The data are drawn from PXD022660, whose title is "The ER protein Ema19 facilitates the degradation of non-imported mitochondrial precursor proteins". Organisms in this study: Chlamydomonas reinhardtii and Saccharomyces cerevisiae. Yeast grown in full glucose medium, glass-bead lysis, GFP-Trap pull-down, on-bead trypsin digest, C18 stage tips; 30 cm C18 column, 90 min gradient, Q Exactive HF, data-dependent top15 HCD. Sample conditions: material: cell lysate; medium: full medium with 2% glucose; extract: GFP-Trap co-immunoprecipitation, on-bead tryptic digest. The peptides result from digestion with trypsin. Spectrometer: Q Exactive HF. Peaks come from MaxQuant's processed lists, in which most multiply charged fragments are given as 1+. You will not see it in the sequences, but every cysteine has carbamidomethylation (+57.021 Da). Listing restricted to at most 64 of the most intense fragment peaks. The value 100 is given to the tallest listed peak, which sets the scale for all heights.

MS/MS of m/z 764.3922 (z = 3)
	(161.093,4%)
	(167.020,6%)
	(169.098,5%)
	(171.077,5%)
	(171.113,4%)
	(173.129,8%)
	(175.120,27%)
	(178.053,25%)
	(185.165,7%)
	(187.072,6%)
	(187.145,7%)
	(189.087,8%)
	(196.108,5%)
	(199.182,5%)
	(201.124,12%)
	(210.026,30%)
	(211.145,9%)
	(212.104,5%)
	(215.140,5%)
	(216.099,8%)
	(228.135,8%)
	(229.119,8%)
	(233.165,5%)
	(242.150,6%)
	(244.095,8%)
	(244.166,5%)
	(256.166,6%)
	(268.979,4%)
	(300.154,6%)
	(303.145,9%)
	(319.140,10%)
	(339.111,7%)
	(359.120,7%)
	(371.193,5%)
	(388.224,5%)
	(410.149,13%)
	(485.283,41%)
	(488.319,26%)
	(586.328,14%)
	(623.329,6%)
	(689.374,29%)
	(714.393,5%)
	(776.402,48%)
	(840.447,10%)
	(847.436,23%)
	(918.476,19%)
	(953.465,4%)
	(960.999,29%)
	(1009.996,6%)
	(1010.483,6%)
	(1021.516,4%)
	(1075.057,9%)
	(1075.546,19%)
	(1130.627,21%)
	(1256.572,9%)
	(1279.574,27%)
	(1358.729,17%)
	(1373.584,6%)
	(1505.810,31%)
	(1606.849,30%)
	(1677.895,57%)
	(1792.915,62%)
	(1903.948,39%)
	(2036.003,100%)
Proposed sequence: AALDQDATFLDTNRVGDLISR
Match confidence: almost certain, 99%
PTMs: none | Molecular formula: C97H159N29O35 | Precursor mass error: -0.2 ppm | Order taken from the database: T12-D17, L18-S20
Identified fragments: 173.129 = int. IS-CO | 175.120 = y1 | 187.072 = int. DA | 201.124 = int. IS | 216.099 = int. TN | 229.119 = int. LD | 244.095 = int. DQ | 256.166 = b3 | 300.154 = int. ALD | 359.120 = int. DQD | 371.193 = b4 | 488.319 = y4 | 586.328 = y5-NH3 | 623.329 = y11^2 | 960.999 = y17^2 | 1009.996 = y18-NH3^2 | 1075.057 = y19^2 | 1130.627 = y10 | 1358.729 = y12 | 1505.810 = y13 | 1606.849 = y14 | 1677.895 = y15 | 1792.915 = y16 | 1903.948 = y17-NH3 | 2036.003 = y18